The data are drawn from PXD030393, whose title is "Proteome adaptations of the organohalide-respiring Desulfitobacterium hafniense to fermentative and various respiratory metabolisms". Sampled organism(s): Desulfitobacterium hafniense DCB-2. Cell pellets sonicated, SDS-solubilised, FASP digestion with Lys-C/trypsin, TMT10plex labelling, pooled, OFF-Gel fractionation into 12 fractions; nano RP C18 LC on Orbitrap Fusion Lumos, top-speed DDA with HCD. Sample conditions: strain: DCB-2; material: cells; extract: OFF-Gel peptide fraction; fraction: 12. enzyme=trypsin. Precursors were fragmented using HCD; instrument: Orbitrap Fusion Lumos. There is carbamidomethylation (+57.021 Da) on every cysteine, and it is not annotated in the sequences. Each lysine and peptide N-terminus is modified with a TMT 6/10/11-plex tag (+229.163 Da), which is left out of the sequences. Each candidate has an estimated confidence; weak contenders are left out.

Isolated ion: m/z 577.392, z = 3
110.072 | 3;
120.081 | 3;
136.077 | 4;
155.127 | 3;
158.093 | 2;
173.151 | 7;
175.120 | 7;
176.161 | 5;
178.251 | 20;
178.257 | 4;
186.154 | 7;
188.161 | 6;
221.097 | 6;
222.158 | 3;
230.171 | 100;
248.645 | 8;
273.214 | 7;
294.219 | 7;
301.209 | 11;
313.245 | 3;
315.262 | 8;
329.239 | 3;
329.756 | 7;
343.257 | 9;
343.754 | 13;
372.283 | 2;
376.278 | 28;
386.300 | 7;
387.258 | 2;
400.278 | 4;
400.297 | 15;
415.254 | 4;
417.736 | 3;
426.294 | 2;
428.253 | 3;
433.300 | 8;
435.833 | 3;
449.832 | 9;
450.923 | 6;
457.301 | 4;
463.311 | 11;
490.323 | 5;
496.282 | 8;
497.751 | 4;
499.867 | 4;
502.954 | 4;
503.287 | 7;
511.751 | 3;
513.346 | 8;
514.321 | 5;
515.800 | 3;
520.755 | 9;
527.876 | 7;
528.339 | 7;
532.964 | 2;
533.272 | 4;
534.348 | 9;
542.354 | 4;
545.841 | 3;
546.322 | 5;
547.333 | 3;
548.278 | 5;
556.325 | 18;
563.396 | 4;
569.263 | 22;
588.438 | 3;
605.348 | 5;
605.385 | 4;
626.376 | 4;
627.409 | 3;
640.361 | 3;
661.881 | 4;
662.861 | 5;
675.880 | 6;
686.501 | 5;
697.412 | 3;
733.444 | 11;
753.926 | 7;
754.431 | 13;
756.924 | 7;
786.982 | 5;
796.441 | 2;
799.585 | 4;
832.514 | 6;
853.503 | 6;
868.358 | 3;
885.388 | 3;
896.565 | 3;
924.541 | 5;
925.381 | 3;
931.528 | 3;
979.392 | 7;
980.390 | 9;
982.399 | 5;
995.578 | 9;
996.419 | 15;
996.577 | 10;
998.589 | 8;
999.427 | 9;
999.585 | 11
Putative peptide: KVIVVGAAASK, confident
Modifications: only the fixed ones | Elemental formula: C71[13C]12H147N16[15N]3O19 | Bonds covered: 10 of 10 | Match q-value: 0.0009 | Observed mass: 1729.154 Da | Termini: one end was not made by the enzyme | Residues whose order the peaks leave open: none
Identified fragments: 376.278: y(1), 463.311: y(2), 534.348: y(3), 605.385: y(4), 733.444: y(6), 832.514: y(7), 294.219: b(1)++, 686.501: b(2), 343.754: b(2)++, 799.585: b(3), 400.297: b(3)++, 449.832: b(4)++, 527.876: b(6)++, 563.396: b(7)++, 514.321: y(9)-NH3++, 230.171: tag ion